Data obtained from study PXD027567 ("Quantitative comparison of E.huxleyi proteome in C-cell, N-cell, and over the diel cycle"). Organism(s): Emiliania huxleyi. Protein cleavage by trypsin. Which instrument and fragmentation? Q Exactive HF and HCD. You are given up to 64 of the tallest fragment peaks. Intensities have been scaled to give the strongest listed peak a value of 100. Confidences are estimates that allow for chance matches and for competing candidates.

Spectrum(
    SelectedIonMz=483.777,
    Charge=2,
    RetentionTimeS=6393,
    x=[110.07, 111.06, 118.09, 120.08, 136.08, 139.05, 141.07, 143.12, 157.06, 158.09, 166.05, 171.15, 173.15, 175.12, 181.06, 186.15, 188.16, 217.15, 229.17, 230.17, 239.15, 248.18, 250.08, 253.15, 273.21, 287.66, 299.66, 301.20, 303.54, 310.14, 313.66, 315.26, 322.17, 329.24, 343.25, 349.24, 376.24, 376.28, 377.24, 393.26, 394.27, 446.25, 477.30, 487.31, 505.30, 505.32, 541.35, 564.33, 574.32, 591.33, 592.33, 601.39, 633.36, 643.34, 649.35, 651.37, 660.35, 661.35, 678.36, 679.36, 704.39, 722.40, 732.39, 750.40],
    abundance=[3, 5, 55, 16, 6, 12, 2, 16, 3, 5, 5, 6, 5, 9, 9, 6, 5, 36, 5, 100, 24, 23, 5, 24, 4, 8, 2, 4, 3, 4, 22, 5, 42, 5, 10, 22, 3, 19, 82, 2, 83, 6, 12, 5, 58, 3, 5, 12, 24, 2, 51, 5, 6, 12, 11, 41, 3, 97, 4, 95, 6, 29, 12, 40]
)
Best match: [TMT6plex]-FQSSAVV
Confidence in the match: 99%
Bonds covered: 6 of 6; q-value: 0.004; Termini: one end was not made by the enzyme; Residues whose order the peaks leave open: none
Fragment annotation: 118.09 -> y1+, 120.08 -> immonium F, 217.15 -> y2+, 230.17 -> whole tag, 349.24 -> a1+, 377.24 -> b1+, 477.30 -> a2+, 505.30 -> b2+, 564.33 -> a3+, 574.32 -> b3-H2O+, 592.33 -> b3+, 651.37 -> a4+, 661.35 -> b4-H2O+, 679.36 -> b4+, 722.40 -> a5+, 732.39 -> b5-H2O+, 750.40 -> b5+